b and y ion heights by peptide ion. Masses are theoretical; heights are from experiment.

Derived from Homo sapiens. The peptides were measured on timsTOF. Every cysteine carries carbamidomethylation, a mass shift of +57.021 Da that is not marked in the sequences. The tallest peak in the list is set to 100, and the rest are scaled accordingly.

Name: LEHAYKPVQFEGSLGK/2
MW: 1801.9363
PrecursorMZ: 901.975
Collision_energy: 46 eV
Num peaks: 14
380.19 35 b3
451.23 47 b4
461.27 38 y5
590.31 26 y6
614.29 100 b5
737.38 20 y7
742.39 44 b6
839.44 34 b7
865.44 42 y8
964.51 24 y9
1061.56 25 y10
1189.66 19 y11
1342.68 31 b11
1352.72 28 y12

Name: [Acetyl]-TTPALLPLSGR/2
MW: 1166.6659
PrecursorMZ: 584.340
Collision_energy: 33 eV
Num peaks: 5
319.17 78 y3
529.31 65 y5
642.39 59 y6
755.48 74 y7
923.57 100 y9

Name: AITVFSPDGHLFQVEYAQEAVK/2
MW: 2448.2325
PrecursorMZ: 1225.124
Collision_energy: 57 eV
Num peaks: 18
286.18 75 b3
317.22 100 y3
385.24 54 b4
446.26 61 y4
532.31 73 b5
574.32 95 y5
619.34 58 b6
645.36 67 y6
808.42 71 y7
831.42 83 b8
888.45 62 b9
937.46 88 y8
1025.51 27 b10
1138.59 61 b11
1285.66 32 b12
1413.72 62 b13
1424.74 90 y12
1641.83 56 b15

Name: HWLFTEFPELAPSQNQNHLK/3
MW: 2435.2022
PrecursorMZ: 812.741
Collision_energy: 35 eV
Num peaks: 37
324.15 48 b2
343.18 36 b5(2+)
397.26 45 y3
437.23 16 b3
481.23 22 b7(2+)
529.76 40 b8(2+)
533.28 92 y9(2+)
568.79 39 y10(2+)
584.30 30 b4
594.28 40 b9(2+)
625.34 51 y11(2+)
639.36 42 y5
650.82 37 b10(2+)
685.35 30 b5
686.34 36 b11(2+)
738.38 45 y13(2+)
753.40 34 y6
778.38 25 b13(2+)
811.92 25 y14(2+)
814.39 100 b6
881.46 21 y7
926.96 35 y16(2+)
961.46 63 b7
963.46 24 b16(2+)
968.49 33 y8
1000.50 83 y17(2+)
1020.48 59 b17(2+)
1057.04 43 y18(2+)
1058.51 33 b8
1065.54 45 y9
1136.58 31 y10
1150.08 27 y19(2+)
1187.55 4 b9
1249.66 12 y11
1300.64 14 b10
1371.67 15 b11
1378.71 26 y12

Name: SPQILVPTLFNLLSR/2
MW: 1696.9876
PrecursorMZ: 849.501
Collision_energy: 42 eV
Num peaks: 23
262.15 3 y2
313.15 22 b3
375.24 4 y3
426.23 62 b4
488.32 2 y4
539.32 57 b5
602.36 9 y5
638.39 56 b6
735.44 3 b7
749.43 11 y6
836.49 2 b8
862.51 5 y7
949.57 4 b9
963.56 6 y8
1060.61 100 y9
1096.64 1 b10
1159.68 22 y10
1210.68 5 b11
1272.77 10 y11
1323.77 3 b12
1385.85 5 y12
1436.85 1 b13
1513.91 4 y13